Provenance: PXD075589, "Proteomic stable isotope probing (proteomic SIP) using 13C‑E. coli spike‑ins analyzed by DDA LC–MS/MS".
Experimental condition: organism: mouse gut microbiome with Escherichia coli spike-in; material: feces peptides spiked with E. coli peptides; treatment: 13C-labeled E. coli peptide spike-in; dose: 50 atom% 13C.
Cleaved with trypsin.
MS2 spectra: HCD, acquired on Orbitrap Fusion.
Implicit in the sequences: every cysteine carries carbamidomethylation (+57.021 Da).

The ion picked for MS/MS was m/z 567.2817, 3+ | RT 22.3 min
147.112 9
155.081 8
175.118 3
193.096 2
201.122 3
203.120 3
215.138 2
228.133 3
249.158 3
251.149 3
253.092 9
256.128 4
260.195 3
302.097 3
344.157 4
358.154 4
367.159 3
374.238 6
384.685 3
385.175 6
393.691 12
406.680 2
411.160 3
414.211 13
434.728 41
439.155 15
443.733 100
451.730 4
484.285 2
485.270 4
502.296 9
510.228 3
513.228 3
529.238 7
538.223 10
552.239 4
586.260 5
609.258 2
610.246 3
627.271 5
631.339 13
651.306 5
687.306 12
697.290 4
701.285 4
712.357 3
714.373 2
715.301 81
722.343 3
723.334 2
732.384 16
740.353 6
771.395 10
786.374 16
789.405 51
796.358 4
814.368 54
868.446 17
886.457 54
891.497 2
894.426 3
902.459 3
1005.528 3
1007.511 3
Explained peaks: y1 +K = 147.11; y2 +L = 260.20; y3 +N = 374.24; y4 +Q = 502.30; y5 +E = 631.34; y6 +T = 732.38; y7 +G = 789.41; y8 +P = 886.46; y8++ = 443.73; b3 +YLH = 414.21; b4 +D = 529.24; b5 +G = 586.26; b6 +E = 715.30; b6++ = 358.15; b7 +V = 814.37; y4-H2O = 484.29; y4-NH3 = 485.27; y6-H2O = 714.37; y7-H2O = 771.40; y8-H2O = 868.45; y8-H2O++ = 434.73; b6-H2O = 697.29; b7-H2O = 796.36; a2 = 249.16; a6 = 687.31; a7 = 786.37; internal PG = 155.08; internal NL = 228.13; internal LH = 251.15; internal HD = 253.09; internal PGT = 256.13; internal DGE = 302.10; internal HDGE = 439.16; internal PGTEQ = 513.23; internal PGTEQN = 627.27
Best hit: YLHDGEVPGTEQNLK, probability 99%
Molecular formula: C74H114N20O26; Bond coverage: 12 of 14; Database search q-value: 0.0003